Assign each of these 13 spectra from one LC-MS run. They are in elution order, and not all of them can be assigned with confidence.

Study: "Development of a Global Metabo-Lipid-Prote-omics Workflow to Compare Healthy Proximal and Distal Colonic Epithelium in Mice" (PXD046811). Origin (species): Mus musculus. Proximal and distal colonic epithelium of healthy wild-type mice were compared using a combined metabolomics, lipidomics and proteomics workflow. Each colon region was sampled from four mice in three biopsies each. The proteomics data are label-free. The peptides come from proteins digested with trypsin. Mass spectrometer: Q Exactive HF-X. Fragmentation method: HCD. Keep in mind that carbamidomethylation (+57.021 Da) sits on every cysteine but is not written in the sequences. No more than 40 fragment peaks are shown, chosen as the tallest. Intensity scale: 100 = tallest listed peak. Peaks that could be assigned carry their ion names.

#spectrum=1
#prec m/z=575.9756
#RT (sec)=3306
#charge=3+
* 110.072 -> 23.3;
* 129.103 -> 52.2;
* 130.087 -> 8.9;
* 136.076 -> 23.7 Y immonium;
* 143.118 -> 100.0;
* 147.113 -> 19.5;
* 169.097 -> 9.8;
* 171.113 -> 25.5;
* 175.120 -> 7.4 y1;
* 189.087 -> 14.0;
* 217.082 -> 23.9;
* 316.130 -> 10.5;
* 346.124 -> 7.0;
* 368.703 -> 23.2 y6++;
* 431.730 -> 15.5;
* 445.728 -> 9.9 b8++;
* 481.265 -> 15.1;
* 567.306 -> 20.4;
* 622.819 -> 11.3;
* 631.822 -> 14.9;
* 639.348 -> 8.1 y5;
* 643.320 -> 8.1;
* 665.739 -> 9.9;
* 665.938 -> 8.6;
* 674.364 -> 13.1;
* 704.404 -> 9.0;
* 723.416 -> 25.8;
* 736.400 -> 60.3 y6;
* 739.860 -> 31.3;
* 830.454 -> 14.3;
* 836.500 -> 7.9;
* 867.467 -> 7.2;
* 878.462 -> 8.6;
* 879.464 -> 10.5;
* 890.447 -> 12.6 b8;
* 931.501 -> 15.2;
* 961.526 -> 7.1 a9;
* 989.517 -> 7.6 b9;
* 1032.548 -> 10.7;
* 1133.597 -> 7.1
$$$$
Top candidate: RKQGAEGYVPTSYLR selected as M+1 90%
Backbone bonds with an ion: 4 of 14 | Protein: Cdc42-interacting protein 4 (Trip10, Q8CJ53) | Order not shown by the fragments: R1-Y8, T11-L14

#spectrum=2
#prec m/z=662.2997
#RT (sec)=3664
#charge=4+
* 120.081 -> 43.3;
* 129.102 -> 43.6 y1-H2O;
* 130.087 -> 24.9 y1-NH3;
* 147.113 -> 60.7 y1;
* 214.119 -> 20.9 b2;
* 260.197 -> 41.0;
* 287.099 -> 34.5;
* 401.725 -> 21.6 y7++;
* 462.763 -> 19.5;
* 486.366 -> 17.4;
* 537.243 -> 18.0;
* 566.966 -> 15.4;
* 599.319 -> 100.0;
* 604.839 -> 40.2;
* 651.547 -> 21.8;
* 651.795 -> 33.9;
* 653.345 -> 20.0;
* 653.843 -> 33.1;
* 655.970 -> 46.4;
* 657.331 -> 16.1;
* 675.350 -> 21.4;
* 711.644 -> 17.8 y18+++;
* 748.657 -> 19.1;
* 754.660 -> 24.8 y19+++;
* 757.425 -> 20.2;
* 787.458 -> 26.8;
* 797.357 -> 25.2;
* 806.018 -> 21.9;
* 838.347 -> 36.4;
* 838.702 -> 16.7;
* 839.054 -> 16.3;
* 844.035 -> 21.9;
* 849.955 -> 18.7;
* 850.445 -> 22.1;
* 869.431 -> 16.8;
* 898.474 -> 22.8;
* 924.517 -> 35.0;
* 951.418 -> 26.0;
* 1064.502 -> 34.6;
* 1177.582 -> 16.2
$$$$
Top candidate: VNK[Carbamyl]ECCHGDLLECADDRAELAK 20% / [Carbamyl]-VNKECCHGDLLECADDRAELAK 10% / other 70%

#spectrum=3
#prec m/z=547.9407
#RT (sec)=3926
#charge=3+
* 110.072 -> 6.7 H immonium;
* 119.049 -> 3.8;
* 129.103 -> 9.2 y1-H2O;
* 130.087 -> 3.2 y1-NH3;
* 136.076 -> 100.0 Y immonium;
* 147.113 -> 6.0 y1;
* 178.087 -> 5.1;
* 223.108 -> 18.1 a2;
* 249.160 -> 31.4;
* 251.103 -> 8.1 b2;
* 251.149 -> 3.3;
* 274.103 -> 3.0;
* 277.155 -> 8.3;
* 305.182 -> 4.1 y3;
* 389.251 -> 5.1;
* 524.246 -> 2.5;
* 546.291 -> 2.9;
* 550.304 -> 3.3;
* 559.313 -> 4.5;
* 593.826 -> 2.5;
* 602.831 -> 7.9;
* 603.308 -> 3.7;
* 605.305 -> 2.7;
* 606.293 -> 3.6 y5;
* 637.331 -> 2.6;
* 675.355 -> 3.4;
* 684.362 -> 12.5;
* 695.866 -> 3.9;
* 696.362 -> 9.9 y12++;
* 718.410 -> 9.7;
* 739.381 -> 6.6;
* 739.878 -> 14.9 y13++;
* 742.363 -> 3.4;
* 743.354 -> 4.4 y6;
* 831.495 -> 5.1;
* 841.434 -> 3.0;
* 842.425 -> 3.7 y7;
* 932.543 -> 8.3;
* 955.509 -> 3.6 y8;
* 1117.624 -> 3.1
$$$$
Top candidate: YSGELHLVHWN[Deamidated]SAK 95%
Backbone bonds with an ion: 8 of 13 | Order not shown by the fragments: G3-H6, W10-N11, S12-A13

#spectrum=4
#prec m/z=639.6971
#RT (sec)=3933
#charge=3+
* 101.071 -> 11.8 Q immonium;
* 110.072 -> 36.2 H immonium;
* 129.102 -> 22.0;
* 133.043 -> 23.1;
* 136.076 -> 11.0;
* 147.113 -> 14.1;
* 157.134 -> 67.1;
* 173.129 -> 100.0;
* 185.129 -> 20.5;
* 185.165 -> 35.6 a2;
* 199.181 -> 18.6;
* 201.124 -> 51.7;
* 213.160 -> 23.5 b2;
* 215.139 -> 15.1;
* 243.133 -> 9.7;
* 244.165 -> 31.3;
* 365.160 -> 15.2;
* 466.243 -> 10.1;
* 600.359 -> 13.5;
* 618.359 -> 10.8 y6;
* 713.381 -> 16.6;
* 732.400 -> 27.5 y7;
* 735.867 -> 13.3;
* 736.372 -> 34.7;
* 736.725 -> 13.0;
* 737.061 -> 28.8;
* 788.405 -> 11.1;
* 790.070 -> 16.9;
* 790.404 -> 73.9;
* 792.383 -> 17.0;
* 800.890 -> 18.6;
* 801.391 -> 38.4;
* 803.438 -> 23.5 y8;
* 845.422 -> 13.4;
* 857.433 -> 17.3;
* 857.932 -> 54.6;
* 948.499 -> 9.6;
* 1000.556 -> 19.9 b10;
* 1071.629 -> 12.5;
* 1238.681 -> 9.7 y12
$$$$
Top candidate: LVVTGHAPPQIANSASVVR selected as M+1 90%
Backbone bonds with an ion: 6 of 18 | Protein: Hemicentin-2 (Hmcn2, A2AJ76) | Order not shown by the fragments: L1-V2, V3-A7, P8-Q10, S14-R19

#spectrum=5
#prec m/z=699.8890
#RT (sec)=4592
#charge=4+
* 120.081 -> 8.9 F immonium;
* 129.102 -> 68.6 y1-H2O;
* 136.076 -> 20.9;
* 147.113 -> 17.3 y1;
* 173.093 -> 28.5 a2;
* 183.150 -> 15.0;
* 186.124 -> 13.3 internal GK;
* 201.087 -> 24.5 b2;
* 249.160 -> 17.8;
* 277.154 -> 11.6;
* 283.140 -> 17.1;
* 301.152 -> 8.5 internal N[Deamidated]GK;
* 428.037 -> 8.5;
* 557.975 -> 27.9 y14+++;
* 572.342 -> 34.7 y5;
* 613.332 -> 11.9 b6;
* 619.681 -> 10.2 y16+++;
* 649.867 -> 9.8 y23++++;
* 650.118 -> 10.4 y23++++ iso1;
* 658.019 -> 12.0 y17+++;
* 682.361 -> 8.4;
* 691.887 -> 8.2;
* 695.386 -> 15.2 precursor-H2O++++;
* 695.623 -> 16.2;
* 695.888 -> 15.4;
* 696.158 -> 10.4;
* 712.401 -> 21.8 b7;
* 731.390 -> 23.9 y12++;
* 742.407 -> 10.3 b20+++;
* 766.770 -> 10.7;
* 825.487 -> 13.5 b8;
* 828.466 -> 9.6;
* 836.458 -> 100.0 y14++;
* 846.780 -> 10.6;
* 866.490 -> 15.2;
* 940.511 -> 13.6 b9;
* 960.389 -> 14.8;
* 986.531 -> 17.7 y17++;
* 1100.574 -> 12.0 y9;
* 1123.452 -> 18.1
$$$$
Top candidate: AENGKLVIN[Deamidated]GKPITIFQERDPTNIK 90%
Backbone bonds with an ion: 10 of 24 | Order not shown by the fragments: A1-E2, N3-L6, G10-K11, P12-I13, T14-F16, Q17-D20, P21-I24

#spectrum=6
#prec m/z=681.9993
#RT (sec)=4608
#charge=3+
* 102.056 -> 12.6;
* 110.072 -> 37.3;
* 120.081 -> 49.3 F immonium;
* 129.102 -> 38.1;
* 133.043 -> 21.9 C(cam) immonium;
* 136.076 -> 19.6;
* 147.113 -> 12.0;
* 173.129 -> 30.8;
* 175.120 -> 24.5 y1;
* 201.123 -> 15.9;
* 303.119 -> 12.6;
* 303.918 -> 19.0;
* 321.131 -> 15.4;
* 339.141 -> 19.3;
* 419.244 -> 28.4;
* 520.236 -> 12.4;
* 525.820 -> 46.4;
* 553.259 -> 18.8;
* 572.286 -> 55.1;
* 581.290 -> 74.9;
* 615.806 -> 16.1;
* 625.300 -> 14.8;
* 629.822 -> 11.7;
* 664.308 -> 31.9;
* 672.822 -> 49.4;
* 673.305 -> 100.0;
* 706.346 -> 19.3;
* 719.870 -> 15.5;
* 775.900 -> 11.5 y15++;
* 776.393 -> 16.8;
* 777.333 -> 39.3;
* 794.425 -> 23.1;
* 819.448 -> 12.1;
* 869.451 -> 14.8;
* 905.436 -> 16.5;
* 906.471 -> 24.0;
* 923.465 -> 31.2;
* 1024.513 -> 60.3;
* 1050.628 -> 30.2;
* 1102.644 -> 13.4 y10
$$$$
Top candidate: IACFGSGSCPQFLAAATKR selected as M+2 35% / EEARAYSNLGSAYHYRR selected as M+1 10% / IACFGSGSCPQ[Deamidated]FLAAATKR selected as M+1 5% / other 50%

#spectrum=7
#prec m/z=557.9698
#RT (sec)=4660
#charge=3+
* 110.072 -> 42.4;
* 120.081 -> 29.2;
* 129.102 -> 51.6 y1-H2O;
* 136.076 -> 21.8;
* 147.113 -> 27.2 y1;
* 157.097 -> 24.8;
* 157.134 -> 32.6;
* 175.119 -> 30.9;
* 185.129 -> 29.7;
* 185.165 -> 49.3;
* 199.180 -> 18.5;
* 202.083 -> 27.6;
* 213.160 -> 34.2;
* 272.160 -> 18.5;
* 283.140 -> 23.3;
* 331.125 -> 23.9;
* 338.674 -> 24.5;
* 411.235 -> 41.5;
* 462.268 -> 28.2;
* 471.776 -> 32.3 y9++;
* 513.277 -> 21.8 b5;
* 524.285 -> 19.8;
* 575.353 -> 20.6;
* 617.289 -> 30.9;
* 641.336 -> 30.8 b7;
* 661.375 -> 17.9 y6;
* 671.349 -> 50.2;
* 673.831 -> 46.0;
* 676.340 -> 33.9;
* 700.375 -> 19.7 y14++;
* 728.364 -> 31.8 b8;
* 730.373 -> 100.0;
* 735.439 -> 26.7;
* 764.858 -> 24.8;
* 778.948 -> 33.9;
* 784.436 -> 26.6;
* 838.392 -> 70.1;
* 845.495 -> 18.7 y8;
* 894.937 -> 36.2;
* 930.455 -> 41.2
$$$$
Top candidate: RGGLEAGSPAINLMGVK selected as M+2 70% / LVILEGELERSEER 10% / RGGLEAGSPAIN[Deamidated]LMGVK selected as M+1 5% / other 15%

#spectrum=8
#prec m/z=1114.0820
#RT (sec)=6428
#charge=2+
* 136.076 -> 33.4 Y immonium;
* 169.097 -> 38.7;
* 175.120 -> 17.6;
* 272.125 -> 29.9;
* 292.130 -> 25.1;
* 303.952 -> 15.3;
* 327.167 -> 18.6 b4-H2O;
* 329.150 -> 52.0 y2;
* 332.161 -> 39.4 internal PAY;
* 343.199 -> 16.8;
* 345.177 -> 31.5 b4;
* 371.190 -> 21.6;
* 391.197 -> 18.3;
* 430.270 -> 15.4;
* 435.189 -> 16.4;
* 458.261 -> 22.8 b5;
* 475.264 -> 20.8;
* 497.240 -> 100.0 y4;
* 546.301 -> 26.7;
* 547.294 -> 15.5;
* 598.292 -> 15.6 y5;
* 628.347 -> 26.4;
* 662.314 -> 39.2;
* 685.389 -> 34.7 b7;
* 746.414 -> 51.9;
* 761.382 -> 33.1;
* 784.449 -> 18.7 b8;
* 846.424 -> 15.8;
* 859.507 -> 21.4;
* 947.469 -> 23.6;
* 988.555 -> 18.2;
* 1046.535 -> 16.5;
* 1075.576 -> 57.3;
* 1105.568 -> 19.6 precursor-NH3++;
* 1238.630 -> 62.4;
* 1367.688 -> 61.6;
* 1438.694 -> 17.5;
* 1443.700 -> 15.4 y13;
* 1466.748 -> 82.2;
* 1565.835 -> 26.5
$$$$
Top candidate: SGSLIQVVTTDGKTELTPAYF 90%
Backbone bonds with an ion: 7 of 20 | Protein: Dihydropteridine reductase (Qdpr, Q8BVI4) | Order not shown by the fragments: S1-L4, Q6-V7, T9-L16, P18-A19, Y20-F21

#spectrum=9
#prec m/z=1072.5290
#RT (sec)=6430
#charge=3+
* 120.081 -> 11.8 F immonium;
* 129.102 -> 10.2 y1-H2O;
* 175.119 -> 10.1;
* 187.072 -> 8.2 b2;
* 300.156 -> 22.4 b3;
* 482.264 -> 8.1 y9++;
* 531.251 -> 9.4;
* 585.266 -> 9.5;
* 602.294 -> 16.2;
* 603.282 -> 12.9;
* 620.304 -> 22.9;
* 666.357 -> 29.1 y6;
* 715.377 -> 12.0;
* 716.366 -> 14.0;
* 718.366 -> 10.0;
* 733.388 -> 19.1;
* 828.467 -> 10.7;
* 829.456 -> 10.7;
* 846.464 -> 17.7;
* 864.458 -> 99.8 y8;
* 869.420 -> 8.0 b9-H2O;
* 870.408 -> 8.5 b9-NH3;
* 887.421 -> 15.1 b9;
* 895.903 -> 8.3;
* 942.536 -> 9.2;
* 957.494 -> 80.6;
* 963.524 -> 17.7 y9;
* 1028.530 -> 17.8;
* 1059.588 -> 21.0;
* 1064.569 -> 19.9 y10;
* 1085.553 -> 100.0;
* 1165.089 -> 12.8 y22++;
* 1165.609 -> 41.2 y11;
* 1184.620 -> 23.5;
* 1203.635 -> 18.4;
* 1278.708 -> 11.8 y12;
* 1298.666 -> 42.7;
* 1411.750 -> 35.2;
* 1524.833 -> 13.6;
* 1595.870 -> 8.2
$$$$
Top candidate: EGLLSMANAGPNTN[Deamidated]GSQFFITTVPTPHLDGK 65% / EGLLSMANAGPN[Deamidated]TNGSQFFITTVPTPHLDGK 10% / other 25%

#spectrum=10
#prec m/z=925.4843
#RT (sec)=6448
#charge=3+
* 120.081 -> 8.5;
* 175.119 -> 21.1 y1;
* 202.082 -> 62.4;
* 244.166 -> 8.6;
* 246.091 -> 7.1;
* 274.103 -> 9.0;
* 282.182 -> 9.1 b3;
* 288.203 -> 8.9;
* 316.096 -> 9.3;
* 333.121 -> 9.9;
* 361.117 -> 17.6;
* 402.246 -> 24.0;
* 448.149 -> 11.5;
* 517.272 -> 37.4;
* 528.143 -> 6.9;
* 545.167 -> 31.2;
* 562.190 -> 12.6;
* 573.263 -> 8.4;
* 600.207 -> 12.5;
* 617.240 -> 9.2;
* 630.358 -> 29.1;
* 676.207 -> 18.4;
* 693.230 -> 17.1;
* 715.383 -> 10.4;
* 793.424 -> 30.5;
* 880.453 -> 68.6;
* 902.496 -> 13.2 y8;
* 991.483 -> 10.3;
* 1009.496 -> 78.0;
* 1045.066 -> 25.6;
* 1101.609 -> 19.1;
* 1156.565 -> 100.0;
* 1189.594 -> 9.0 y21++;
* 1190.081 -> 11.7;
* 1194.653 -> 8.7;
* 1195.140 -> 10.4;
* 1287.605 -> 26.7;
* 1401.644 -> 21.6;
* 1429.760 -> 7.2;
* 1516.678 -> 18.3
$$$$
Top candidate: LPALYLARPENAGACCLGLLDELSR selected as M+2 50% / GTDLWLGVDALGLNIYEKDDKLTPK 15% / other 35%

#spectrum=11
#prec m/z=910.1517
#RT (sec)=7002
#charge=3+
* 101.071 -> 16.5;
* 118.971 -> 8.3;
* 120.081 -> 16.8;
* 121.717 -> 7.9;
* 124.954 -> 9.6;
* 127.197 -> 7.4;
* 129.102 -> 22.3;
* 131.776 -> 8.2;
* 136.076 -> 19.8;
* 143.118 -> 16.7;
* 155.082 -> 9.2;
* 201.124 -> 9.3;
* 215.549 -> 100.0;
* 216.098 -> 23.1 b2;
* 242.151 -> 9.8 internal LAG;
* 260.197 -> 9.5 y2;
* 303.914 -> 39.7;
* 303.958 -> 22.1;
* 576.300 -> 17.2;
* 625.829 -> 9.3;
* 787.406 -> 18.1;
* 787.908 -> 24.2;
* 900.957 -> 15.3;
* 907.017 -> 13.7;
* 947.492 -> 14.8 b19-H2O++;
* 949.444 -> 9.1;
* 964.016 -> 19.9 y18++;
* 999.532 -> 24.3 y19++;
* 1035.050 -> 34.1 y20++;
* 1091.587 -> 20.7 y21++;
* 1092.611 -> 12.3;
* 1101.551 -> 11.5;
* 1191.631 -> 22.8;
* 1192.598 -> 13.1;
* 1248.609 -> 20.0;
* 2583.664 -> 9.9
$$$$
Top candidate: NTMSLLAANN[Deamidated]LLAGLRGEAMPSELKL 25% / NTMSLLAAN[Deamidated]NLLAGLRGEAMPSELKL 25% / other 50%

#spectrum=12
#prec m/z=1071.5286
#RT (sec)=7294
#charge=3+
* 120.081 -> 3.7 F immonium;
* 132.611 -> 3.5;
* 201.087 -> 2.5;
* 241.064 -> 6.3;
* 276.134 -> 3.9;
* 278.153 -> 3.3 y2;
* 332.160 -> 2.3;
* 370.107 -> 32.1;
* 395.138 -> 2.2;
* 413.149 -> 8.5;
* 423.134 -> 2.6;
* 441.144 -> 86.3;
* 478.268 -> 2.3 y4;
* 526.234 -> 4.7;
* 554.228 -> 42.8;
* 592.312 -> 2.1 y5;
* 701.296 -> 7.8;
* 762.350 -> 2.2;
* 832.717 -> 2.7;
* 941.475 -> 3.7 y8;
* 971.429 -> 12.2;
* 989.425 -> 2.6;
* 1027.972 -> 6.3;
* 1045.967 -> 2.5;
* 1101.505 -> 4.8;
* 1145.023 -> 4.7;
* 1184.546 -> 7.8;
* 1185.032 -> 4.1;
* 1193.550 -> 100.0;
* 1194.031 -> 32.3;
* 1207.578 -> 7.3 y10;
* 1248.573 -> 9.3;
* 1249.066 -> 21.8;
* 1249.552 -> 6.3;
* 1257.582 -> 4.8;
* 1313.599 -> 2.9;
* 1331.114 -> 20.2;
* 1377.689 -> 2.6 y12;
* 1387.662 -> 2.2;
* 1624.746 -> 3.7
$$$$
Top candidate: CPEAIFQPSFLGIESRGIHETTFNSIMK selected as M+3 40% / CPEAIFQ[Deamidated]PSFLGIESRGIHETTFNSIMK selected as M+2 20% / other 40%

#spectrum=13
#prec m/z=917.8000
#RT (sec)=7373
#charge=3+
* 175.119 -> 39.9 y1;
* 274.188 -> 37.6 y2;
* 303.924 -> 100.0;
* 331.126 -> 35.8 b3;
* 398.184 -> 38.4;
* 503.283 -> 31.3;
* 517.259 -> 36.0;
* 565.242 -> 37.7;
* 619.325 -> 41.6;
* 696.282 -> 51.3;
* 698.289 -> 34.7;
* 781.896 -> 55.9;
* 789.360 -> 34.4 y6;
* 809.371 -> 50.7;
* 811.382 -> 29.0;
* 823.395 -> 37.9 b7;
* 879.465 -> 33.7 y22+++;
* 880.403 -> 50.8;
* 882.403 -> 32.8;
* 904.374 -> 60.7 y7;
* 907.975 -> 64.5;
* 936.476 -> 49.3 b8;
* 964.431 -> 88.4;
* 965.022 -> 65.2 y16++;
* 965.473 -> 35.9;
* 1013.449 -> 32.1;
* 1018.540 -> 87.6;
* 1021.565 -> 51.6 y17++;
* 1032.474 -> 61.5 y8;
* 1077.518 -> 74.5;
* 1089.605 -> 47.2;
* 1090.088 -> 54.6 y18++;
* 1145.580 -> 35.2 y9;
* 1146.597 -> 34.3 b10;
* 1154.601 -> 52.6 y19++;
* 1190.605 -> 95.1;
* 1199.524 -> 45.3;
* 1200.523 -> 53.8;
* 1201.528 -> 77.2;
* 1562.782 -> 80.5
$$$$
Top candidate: DNTIEHLLPLFLAQ[Deamidated]LKDECPEVR 75% / DNTIEHLLPLFLAQLKDECPEVR selected as M+1 5% / other 20%